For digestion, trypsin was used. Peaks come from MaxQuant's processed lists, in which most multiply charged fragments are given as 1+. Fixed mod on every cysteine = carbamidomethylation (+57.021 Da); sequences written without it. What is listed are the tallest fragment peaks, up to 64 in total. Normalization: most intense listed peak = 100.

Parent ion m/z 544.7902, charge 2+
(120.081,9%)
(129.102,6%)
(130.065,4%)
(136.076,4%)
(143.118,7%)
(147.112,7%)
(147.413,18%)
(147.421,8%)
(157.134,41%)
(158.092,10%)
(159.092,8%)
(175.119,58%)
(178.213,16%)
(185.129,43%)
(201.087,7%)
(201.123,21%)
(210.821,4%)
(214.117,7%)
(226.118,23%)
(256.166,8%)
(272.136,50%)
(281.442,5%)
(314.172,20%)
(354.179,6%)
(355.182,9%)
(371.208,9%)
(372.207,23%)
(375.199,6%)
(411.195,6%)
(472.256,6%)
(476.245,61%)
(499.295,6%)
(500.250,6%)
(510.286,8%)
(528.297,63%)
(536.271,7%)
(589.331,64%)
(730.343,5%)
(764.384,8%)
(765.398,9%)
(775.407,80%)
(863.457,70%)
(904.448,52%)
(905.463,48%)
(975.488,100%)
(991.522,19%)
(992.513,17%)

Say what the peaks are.
ion	m/z
y1	175.12
y3	375.20
y4	476.25
y5	589.33
y6	775.41
y7	904.45
y8	975.49
b2	185.13
b3	314.17
b4	500.25
y1-NH3	158.09
a2	157.13
a4	472.26
int. AE	201.09
W immonium	159.09

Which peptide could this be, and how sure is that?
1. IAEWLTAER	very high